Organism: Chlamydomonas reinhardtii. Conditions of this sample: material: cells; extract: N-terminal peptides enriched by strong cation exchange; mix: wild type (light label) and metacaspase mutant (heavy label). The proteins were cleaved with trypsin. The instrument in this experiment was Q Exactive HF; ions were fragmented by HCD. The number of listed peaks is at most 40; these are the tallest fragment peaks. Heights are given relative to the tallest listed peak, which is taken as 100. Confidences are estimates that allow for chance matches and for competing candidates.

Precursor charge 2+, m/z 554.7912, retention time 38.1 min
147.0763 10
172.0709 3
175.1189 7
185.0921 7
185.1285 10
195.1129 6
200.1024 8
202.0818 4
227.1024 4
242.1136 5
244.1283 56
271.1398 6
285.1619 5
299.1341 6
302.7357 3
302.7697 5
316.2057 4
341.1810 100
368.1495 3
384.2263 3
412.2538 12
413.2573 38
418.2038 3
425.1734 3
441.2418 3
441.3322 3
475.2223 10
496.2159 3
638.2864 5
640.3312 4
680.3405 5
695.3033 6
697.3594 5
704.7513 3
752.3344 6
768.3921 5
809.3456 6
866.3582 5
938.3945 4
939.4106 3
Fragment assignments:
- 147.0763: y1 +Q
- 244.1283: y2 +P
- 341.1810: y3 +P
- 185.1285: b2 +LA
- 384.2263: b4 +AQ
- 640.3312: b7 +AQG
- 697.3594: b8 +G
- 768.3921: b9 +A
- 227.1024: y2-NH3
- 680.3405: b8-NH3
- 195.1129: internal PP
- 200.1024: internal AQ
- 271.1398: internal AAQ
Candidate sequences:
1) LAAQAQGGAPPQ [almost certain]
PTMs: none; Chemical formula: C47H77N15O16; Calculated monoisotopic mass: 1107.5673 Da; Error: +0.5 ppm; Explained intensity: 57%; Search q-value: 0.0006; Source protein: RNA helicase (CHLRE_12g522850v5, A0A2K3D464); Protein positions: 1025-1036; Taxon: Chlamydomonas reinhardtii; Residues the ladder does not order: L1-A2, A3-Q4, A5-G7